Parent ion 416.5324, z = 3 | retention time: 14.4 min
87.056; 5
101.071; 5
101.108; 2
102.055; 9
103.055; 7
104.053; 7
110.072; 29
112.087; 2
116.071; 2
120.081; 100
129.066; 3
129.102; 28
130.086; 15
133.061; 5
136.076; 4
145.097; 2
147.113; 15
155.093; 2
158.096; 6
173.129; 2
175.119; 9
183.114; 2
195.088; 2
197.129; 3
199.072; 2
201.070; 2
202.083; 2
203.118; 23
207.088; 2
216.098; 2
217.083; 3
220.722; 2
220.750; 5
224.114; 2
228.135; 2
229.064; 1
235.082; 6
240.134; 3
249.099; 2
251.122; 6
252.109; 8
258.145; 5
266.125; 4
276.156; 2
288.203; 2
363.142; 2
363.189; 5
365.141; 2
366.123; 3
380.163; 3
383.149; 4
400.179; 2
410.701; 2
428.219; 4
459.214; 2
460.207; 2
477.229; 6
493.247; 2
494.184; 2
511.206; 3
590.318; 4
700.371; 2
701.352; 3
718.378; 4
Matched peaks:
  87.056 Imm-N
  101.071 Imm-Q
  101.108 Imm-K
  102.055 Imm-E
  104.053 Imm-M
  110.072 Imm-H
  120.081 Imm-F
  129.102 y1-H2O
  130.086 y1-NH3
  147.113 y1
  199.072 int(SE-H2O)
  202.083 int(NS)
  217.083 int(SE)
  224.114 int(NH-CO)
  228.135 int(IN)
  251.122 a2
  252.109 int(NH)
  258.145 y2-H2O
  266.125 int(HQ)
  276.156 y2
  363.189 y3
  383.149 int(MNH)
  428.219 y7(2+)
  459.214 y4-H2O
  460.207 y4-NH3
  477.229 y4
  511.206 int(MNHQ)
  590.318 y5
  700.371 y6-H2O
  701.352 y6-NH3
  718.378 y6
Candidate: FMNHQINSEK, probability 0.99
Mods: none | Monoisotopic mass: 1246.5765 Da | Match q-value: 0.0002 | From protein: Parasite-infected erythrocyte surface protein (PF3D7_0103900, Q8I2A1) | Position in protein: 434-443 | Organism: Plasmodium falciparum | Observed mass: 1246.575 Da | Order not shown by the fragments: F1-N3

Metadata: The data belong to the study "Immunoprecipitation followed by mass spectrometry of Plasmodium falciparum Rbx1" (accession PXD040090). Sampled organism(s): Plasmodium falciparum 3D7. The digest was prepared with trypsin. The instrument was Q Exactive HF, and the fragmentation method was HCD.